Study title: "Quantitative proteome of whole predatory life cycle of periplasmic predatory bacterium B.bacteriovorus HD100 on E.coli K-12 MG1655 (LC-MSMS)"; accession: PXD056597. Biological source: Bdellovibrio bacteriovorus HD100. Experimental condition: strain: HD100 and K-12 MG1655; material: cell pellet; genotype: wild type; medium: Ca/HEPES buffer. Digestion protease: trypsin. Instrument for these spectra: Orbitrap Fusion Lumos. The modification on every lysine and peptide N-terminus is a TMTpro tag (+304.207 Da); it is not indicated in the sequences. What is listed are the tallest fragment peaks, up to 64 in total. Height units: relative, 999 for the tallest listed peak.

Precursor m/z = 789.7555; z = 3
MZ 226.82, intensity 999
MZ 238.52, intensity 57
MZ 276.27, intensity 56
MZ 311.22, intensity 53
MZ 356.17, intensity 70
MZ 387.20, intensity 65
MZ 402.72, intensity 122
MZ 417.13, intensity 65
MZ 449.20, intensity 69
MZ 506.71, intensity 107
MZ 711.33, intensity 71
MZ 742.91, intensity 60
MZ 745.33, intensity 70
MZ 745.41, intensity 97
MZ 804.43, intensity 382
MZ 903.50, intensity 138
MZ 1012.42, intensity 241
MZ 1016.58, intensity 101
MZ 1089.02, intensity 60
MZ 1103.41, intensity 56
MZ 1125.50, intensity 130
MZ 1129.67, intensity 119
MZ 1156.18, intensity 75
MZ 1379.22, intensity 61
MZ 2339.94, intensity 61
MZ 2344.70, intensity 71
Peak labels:
y7 804.43
y7^2+ 402.72
y8 +V 903.50
y9 +I 1016.58
y10 +L 1129.67
b4 711.33
b7 +GED 1012.42
b8 +L 1125.50
internal DGED 417.13
Match: SGM[Oxidation]DGEDLILIVPQGTVFR
Certainty: highly likely, 90%
Runners-up: nothing close
Modifications: oxidation on M3; Molecular formula: C98[13C]7H172N24[15N]2O33S; Calculated mass: 2366.2476 Da; Precursor error: -1.3 ppm; Matched intensity: 40%; Backbone bonds with an ion: 7 of 18; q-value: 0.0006; Source protein: GTPase Obg (obg, Q6MGS5); Taxon: Bdellovibrio bacteriovorus